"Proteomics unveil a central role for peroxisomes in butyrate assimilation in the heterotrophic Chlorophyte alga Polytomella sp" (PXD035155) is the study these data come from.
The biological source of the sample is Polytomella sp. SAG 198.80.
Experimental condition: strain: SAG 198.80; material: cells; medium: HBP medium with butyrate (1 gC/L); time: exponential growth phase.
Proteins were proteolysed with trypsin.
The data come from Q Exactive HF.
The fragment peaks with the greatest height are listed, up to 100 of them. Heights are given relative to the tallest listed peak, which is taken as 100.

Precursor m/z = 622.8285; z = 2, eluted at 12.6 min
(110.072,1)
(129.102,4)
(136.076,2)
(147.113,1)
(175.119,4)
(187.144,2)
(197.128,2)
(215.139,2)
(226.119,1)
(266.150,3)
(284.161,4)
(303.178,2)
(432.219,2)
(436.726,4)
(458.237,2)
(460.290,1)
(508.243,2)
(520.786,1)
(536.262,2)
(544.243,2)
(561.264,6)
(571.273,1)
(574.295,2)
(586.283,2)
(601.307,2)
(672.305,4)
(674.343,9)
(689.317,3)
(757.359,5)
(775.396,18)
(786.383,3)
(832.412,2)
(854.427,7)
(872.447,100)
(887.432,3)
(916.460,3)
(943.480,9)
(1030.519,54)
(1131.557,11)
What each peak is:
  872.45 y7
  1030.52 y9
  775.40 y6
  1131.56 y10
  943.48 y8
  674.34 y5
  854.43 y7-H2O
  561.26 y4
  284.16 b3-H2O
  436.73 y7++
  175.12 y1
  432.22 y3
  303.18 y2
  187.14 a2
  197.13 b2-H2O
  544.24 y4-NH3
  215.14 b2
Matches:
1) LTSAPTIEEQR (99%)
Modifications: none; Molecular formula: C52H89N15O20; Theoretical neutral mass: 1243.6408 Da; Mass error: +1.3 ppm; Matched intensity: 83%; Bond coverage: 10 of 10; Neutral mass: 1243.642 Da; Residues the ladder does not order: none